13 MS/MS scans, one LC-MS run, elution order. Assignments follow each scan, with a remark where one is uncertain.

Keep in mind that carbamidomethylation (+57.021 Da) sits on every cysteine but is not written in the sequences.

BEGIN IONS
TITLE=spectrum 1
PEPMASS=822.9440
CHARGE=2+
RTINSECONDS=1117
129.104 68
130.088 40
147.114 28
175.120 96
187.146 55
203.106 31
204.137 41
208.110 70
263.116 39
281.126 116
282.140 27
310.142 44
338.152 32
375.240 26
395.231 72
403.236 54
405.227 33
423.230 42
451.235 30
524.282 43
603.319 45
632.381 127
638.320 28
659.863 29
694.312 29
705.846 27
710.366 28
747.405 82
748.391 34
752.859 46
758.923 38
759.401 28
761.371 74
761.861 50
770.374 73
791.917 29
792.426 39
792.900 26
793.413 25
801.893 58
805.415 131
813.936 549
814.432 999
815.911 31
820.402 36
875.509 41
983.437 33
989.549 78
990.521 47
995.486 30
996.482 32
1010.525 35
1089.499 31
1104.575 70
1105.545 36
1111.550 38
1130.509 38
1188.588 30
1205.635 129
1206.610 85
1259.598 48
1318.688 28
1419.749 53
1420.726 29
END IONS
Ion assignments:
m/z 175.120: y1
m/z 375.240: y3
m/z 632.381: y6
m/z 747.405: y7
m/z 875.509: y8
m/z 989.549: y9
m/z 1104.575: y10
m/z 1205.635: y11
m/z 603.319: y11 2+
m/z 1318.688: y12
m/z 659.863: y12 2+
m/z 1419.749: y13
m/z 710.366: y13 2+
m/z 758.923: y14 2+
m/z 770.374: b7
m/z 1188.588: y11-NH3
m/z 208.110: b2-H2O
m/z 310.142: b3-NH3
m/z 423.230: b4-NH3
m/z 524.282: b5-NH3
m/z 638.320: b6-H2O
m/z 995.486: b9-H2O
m/z 996.482: b9-NH3
m/z 813.936: prec-H2O 2+
m/z 814.432: prec-NH3 2+
Interpretation: QPTITDNKDGTVTVR [0.99]
PTMs: none; Error: +15.5 ppm; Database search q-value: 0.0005; Source protein: Filamin-A (FLNA, P21333); Protein's organism: Homo sapiens; Observed mass: 1643.873 Da

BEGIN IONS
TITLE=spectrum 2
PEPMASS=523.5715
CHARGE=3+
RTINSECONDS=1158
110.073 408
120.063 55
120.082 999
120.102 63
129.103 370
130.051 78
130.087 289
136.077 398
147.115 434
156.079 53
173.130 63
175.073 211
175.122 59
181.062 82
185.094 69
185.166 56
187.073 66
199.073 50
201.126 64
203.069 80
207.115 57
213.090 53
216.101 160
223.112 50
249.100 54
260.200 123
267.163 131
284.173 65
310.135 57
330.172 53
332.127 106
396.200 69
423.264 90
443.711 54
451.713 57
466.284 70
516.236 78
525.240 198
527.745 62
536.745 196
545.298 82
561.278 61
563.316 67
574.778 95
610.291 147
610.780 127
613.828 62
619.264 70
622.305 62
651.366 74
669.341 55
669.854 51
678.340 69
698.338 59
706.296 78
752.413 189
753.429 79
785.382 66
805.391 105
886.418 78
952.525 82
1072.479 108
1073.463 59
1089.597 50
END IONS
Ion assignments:
m/z 147.115: y1
m/z 284.173: y2
m/z 561.278: y4
m/z 698.338: y5
m/z 785.382: y6
m/z 886.418: y7
m/z 443.711: y7 2+
m/z 1072.479: y9
m/z 536.745: y9 2+
m/z 203.069: b2
m/z 129.103: y1-H2O
m/z 130.087: y1-NH3
m/z 527.745: y9-H2O 2+
m/z 332.127: b3-H2O
m/z 175.073: a2
m/z 187.073: internal GE
m/z 110.073: immonium H
m/z 120.082: immonium F
m/z 136.077: immonium Y
Interpretation: DSFFGETSHNYHK [0.99]
PTMs: none; Error: +15.0 ppm; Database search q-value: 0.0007; Source protein: Matrin-3 (MATR3, P43243); Protein's organism: Homo sapiens; Observed mass: 1567.693 Da

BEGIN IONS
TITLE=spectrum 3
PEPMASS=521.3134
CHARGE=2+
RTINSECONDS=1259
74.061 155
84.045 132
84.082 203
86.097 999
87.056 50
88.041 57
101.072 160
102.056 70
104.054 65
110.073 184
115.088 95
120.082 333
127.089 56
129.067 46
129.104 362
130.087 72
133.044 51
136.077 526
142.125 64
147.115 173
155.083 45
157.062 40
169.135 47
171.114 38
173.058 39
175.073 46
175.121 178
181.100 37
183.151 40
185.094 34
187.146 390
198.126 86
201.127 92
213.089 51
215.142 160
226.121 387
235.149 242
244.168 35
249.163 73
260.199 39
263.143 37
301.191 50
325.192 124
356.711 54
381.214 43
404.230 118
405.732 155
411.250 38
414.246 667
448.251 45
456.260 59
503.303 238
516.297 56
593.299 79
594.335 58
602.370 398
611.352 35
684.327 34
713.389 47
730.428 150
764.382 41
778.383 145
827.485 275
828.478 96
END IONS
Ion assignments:
m/z 175.121: y1
m/z 404.230: y4
m/z 503.303: y5
m/z 602.370: y6
m/z 730.428: y7
m/z 827.485: y8
m/z 414.246: y8 2+
m/z 215.142: b2
m/z 356.711: y7-H2O 2+
m/z 405.732: y8-NH3 2+
m/z 456.260: y9-NH3 2+
m/z 187.146: a2
m/z 198.126: internal PQ-CO
m/z 226.121: internal PQ
m/z 325.192: internal PQV
m/z 74.061: immonium T
m/z 84.045: immonium Q-NH3
m/z 86.097: immonium L/I
m/z 101.072: immonium Q
Interpretation: LTPQVVSAAR [0.99]
PTMs: none; Error: +13.8 ppm; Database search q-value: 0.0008; Source protein: Vinculin (VCL, P18206); Protein's organism: Homo sapiens; Observed mass: 1040.612 Da

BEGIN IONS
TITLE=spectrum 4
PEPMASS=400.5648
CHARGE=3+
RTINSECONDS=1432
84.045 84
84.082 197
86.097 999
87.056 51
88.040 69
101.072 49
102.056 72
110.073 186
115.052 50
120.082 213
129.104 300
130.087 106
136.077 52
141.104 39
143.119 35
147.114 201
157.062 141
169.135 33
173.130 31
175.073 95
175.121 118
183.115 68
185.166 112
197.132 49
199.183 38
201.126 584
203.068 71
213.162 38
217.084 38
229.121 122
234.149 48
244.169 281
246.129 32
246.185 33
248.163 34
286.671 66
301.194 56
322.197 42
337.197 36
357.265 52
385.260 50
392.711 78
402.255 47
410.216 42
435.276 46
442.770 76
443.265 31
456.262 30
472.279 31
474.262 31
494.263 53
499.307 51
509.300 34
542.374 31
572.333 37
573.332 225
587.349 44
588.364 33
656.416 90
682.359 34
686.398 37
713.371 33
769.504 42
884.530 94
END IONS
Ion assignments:
m/z 147.114: y1
m/z 244.169: y2
m/z 301.194: y3
m/z 542.374: y5
m/z 656.416: y6
m/z 769.504: y7
m/z 385.260: y7 2+
m/z 884.530: y8
m/z 442.770: y8 2+
m/z 499.307: y9 2+
m/z 203.068: b2
m/z 129.104: y1-H2O
m/z 130.087: y1-NH3
m/z 175.073: a2
m/z 84.082: immonium K-NH3
m/z 86.097: immonium L/I
m/z 87.056: immonium N
m/z 88.040: immonium D
Interpretation: SDIDLNLKGPK [0.99]
PTMs: none; Error: +14.0 ppm; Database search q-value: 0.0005; Source protein: Neuroblast differentiation-associated protein AHNAK (AHNAK, Q09666); Protein's organism: Homo sapiens; Observed mass: 1198.673 Da

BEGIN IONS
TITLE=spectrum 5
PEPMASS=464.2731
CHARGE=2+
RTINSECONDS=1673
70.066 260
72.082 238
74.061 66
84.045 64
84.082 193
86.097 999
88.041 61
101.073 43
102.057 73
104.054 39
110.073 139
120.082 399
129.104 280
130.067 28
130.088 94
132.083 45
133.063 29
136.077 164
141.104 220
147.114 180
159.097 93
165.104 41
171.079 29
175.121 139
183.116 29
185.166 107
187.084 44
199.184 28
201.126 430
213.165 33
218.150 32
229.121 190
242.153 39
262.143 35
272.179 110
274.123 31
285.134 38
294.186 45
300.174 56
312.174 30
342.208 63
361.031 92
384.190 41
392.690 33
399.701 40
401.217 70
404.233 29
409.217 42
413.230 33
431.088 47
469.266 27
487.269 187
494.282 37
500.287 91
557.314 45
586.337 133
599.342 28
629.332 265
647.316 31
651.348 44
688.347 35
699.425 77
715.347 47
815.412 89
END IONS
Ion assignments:
m/z 175.121: y1
m/z 487.269: y5
m/z 586.337: y6
m/z 699.425: y7
m/z 229.121: b2
m/z 342.208: b3
m/z 599.342: b6
m/z 312.174: y3-NH3
m/z 88.041: a1
m/z 201.126: a2
m/z 70.066: immonium P
m/z 72.082: immonium V
m/z 74.061: immonium T
m/z 86.097: immonium L/I
Interpretation: DILVGTPGR [0.65]
Observed mass: 926.532 Da

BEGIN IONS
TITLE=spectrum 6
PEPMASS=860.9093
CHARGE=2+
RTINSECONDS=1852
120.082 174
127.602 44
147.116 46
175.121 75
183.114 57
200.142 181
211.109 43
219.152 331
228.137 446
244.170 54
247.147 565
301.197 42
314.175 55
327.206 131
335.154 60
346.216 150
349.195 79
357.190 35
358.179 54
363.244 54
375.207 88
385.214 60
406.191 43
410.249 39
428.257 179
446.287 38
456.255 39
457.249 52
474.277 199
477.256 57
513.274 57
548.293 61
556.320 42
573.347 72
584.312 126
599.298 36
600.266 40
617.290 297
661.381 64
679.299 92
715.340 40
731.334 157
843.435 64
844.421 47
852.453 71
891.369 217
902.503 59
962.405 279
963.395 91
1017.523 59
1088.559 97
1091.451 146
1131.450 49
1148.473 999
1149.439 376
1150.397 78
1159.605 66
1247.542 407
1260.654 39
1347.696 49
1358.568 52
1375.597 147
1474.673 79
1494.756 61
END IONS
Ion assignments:
m/z 175.121: y1
m/z 335.154: y2
m/z 406.191: y3
m/z 617.290: y5
m/z 731.334: y6
m/z 891.369: y7
m/z 962.405: y8
m/z 1091.451: y9
m/z 1148.473: y10
m/z 1247.542: y11
m/z 1375.597: y12
m/z 1474.673: y13
m/z 247.147: b2
m/z 346.216: b3
m/z 474.277: b4
m/z 573.347: b5
m/z 600.266: y5-NH3
m/z 1131.450: y10-NH3
m/z 1358.568: y12-NH3
m/z 679.299: y12-H2O 2+
m/z 457.249: b4-NH3
m/z 556.320: b5-NH3
m/z 219.152: a2
m/z 200.142: internal VQ-CO
m/z 228.137: internal VQ
m/z 327.206: internal VVQ
m/z 120.082: immonium F
Interpretation: FVVQVGEACNPNACR [0.99]
PTMs: only the fixed ones; Error: +12.7 ppm; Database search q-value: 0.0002; Source protein: Filamin-B (FLNB, O75369); Protein's organism: Homo sapiens; Observed mass: 1719.804 Da

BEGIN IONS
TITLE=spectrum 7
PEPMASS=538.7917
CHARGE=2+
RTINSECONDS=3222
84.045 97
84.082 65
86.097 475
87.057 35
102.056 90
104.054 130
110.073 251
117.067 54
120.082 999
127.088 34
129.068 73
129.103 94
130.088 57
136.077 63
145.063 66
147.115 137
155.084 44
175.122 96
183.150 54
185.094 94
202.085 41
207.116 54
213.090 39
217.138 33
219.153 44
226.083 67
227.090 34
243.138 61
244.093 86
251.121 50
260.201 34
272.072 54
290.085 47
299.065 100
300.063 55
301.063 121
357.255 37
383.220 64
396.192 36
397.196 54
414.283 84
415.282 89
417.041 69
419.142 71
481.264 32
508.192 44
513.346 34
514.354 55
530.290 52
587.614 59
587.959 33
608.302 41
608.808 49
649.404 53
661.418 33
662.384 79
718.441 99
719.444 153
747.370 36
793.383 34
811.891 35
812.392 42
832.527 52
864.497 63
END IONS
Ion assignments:
m/z 147.115: y1
m/z 260.201: y2
m/z 649.404: y5
m/z 864.497: y7
m/z 213.090: b2
m/z 129.103: y1-H2O
m/z 130.088: y1-NH3
m/z 185.094: a2
m/z 84.045: immonium E-H2O
m/z 84.082: immonium K-NH3
m/z 86.097: immonium L/I
m/z 102.056: immonium E
m/z 120.082: immonium F
Interpretation: DPSQFELLK [0.65]
Observed mass: 1075.569 Da

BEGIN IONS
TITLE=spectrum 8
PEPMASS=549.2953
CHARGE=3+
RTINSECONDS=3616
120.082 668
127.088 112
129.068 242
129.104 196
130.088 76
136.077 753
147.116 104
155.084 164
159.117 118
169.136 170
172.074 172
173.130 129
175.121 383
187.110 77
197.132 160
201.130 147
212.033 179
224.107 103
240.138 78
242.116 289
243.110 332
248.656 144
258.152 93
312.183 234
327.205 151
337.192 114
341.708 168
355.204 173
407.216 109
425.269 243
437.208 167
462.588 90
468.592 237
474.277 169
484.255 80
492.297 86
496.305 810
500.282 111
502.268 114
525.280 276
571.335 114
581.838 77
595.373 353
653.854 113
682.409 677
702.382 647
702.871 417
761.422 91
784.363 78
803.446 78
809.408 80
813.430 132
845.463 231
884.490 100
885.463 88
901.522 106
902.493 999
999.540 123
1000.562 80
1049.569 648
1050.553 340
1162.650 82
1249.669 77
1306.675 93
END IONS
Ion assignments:
m/z 175.121: y1
m/z 312.183: y2
m/z 425.269: y3
m/z 496.305: y4
m/z 248.656: y4 2+
m/z 595.373: y5
m/z 682.409: y6
m/z 341.708: y6 2+
m/z 845.463: y7
m/z 902.493: y8
m/z 1049.569: y9
m/z 525.280: y9 2+
m/z 1162.650: y10
m/z 581.838: y10 2+
m/z 1249.669: y11
m/z 653.854: y12 2+
m/z 702.382: y13 2+
m/z 468.592: y13 3+
m/z 129.068: b2
m/z 243.110: b3
m/z 240.138: y4-NH3 2+
m/z 884.490: y8-H2O
m/z 885.463: y8-NH3
m/z 784.363: b9-NH3
m/z 127.088: internal PG-CO
m/z 155.084: internal PG
m/z 172.074: internal GN
m/z 187.110: internal SV
m/z 224.107: internal PGS-H2O
m/z 242.116: internal PGS
m/z 355.204: internal PGSL
m/z 502.268: internal PGSLF
m/z 120.082: immonium F
m/z 136.077: immonium Y
Interpretation: AGNPGSLFGYSVALHR [0.99]
PTMs: none; Error: +16.3 ppm; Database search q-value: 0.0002; Source protein: Integrin alpha-3 (ITGA3, P26006); Protein's organism: Homo sapiens; Observed mass: 1644.864 Da

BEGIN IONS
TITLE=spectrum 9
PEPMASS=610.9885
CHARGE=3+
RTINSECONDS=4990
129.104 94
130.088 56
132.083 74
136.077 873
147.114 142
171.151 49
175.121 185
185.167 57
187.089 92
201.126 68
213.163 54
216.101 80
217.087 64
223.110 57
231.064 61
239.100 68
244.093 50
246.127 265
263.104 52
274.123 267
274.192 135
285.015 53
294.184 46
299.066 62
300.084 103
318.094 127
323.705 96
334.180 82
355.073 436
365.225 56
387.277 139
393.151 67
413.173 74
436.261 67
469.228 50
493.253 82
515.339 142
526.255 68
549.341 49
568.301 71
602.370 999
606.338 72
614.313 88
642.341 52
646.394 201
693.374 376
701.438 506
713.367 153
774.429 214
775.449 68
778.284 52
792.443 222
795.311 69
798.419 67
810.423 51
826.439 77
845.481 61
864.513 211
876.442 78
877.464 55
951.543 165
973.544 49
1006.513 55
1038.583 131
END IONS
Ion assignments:
m/z 147.114: y1
m/z 294.184: y2
m/z 365.225: y3
m/z 436.261: y4
m/z 549.341: y5
m/z 646.394: y6
m/z 323.705: y6 2+
m/z 876.442: y8
m/z 213.163: b2
m/z 642.341: b5
m/z 713.367: b6
m/z 826.439: b7
m/z 129.104: y1-H2O
m/z 130.088: y1-NH3
m/z 185.167: a2
m/z 136.077: immonium Y
Interpretation: VLEHYALEDDPLAAFK [0.99]
PTMs: none; Error: +12.9 ppm; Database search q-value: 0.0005; Source protein: Mitochondrial import inner membrane translocase subunit TIM50 (TIMM50, Q3ZCQ8); Protein's organism: Homo sapiens; Observed mass: 1829.944 Da

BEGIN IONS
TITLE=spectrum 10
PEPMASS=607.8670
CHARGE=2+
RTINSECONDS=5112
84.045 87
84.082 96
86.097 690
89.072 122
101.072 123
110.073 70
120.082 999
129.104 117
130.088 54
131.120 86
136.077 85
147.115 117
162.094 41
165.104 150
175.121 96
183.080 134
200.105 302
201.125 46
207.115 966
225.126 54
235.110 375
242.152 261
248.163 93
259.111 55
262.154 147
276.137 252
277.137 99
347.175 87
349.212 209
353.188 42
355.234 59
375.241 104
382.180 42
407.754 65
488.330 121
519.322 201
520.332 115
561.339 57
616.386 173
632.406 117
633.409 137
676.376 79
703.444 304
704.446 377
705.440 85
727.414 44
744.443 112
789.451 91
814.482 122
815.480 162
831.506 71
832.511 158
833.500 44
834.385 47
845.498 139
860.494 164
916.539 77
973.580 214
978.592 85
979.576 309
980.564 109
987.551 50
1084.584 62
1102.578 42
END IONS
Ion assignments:
m/z 175.121: y1
m/z 262.154: y2
m/z 561.339: y5
m/z 676.376: y6
m/z 789.451: y7
m/z 860.494: y8
m/z 973.580: y9
m/z 242.152: b2
m/z 355.234: b3
m/z 225.126: b2-NH3
m/z 84.045: immonium Q-NH3
m/z 86.097: immonium L/I
m/z 101.072: immonium Q
Interpretation: LQLALDLVSSR [0.99]
PTMs: none; Error: +13.5 ppm; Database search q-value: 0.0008; Source protein: Coatomer subunit beta (COPB1, P53618); Protein's organism: Homo sapiens; Observed mass: 1213.719 Da

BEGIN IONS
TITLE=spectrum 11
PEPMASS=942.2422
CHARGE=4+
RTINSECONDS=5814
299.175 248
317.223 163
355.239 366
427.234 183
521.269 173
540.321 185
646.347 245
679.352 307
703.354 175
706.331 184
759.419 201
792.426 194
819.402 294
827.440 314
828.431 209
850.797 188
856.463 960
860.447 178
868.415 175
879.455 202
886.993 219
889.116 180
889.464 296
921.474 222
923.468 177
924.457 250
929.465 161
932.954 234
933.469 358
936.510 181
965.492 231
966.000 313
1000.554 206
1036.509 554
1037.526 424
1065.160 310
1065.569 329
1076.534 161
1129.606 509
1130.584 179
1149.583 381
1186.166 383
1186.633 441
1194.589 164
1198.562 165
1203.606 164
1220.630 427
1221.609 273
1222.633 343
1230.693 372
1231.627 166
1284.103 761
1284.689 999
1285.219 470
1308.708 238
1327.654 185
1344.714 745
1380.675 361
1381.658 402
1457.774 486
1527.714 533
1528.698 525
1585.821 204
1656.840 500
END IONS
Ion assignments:
m/z 646.347: y5
m/z 703.354: y6
m/z 886.993: y15 2+
m/z 1065.569: y18 2+
m/z 1129.606: y19 2+
m/z 1186.633: y20 2+
m/z 1284.689: y22 2+
m/z 819.402: b7
Interpretation: GQEEYVLSYEPVNQQ[Deamidated]EVNYTRPVIILGPMKDR [0.60]; or GQEEYVLSYEPVNQQEVN[Deamidated]YTRPVIILGPMKDR [0.15]; or GQEEYVLSYEPVNQ[Deamidated]QEVNYTRPVIILGPMKDR [0.10]
Source protein: Disks large homolog 1 (DLG1, Q12959); Protein's organism: Homo sapiens; Observed mass: 3764.940 Da

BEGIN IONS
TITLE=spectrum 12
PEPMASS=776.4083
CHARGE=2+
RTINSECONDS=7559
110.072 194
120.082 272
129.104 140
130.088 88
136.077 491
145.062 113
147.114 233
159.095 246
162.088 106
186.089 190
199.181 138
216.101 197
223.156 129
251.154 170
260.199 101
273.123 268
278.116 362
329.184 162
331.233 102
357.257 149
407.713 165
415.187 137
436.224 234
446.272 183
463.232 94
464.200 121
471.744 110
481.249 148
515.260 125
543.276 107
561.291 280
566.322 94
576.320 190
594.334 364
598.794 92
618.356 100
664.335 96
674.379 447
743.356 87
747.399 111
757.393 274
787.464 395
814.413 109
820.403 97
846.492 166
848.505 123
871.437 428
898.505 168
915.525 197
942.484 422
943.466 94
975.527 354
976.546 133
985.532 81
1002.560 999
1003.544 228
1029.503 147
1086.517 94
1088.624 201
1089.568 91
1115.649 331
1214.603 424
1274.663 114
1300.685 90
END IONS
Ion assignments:
m/z 147.114: y1
m/z 260.199: y2
m/z 357.257: y3
m/z 618.356: y5
m/z 747.399: y6
m/z 846.492: y7
m/z 975.527: y8
m/z 1088.624: y9
m/z 1274.663: y10
m/z 278.116: b2
m/z 464.200: b3
m/z 129.104: y1-H2O
m/z 130.088: y1-NH3
m/z 120.082: immonium F
m/z 136.077: immonium Y
m/z 159.095: immonium W
Interpretation: YNWLEVEFNPLK [0.99]
PTMs: none; Error: +16.2 ppm; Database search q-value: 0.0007; Source protein: Eukaryotic translation initiation factor 3 subunit A (EIF3A, Q14152); Protein's organism: Homo sapiens; Observed mass: 1550.802 Da

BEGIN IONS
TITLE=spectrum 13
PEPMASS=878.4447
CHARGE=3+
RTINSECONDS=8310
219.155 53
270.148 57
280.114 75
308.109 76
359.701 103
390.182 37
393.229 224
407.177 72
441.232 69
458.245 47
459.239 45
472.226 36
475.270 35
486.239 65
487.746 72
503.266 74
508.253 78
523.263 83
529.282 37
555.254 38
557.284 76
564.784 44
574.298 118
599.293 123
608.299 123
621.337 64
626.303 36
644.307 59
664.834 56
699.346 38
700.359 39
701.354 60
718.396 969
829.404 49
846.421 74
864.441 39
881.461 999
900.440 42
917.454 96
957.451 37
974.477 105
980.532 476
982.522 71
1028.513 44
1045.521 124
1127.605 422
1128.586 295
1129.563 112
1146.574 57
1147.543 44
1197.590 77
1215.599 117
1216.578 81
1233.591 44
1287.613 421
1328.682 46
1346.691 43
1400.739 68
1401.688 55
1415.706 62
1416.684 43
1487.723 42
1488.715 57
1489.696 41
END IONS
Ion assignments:
m/z 393.229: y3
m/z 508.253: y4
m/z 621.337: y5
m/z 718.396: y6
m/z 359.701: y6 2+
m/z 881.461: y7
m/z 441.232: y7 2+
m/z 980.532: y8
m/z 1127.605: y9
m/z 1287.613: y10
m/z 644.307: y10 2+
m/z 1400.739: y11
m/z 1487.723: y12
m/z 390.182: b4
m/z 503.266: b5
m/z 574.298: b6
m/z 846.421: b10
m/z 917.454: b11
m/z 974.477: b12
m/z 1045.521: b13
m/z 1146.574: b14
m/z 1233.591: b15
m/z 1346.691: b16
m/z 701.354: y6-NH3
m/z 864.441: y7-NH3
m/z 486.239: b5-NH3
m/z 557.284: b6-NH3
m/z 700.359: b8-H2O
m/z 829.404: b10-NH3
m/z 900.440: b11-NH3
m/z 957.451: b12-NH3
m/z 1215.599: b15-H2O
m/z 1216.578: b15-NH3
m/z 1328.682: b16-H2O
m/z 1488.715: b17-H2O
m/z 1489.696: b17-NH3
m/z 475.270: a5
m/z 280.114: internal CF-CO
m/z 308.109: internal CF
m/z 407.177: internal CFV
Interpretation: FAGNLASGGAAGATSLCFVYPLDFAR [0.99]
PTMs: only the fixed ones; Error: +14.4 ppm; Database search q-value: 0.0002; Observed mass: 2632.312 Da

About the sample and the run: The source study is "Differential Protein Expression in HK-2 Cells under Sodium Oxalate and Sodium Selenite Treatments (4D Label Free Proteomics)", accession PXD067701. Species sampled: Homo sapiens. The sample: strain: HK-2; material: cells. Digestion was done with trypsin. Tandem mass spectra were obtained on Q Exactive by means of HCD fragmentation.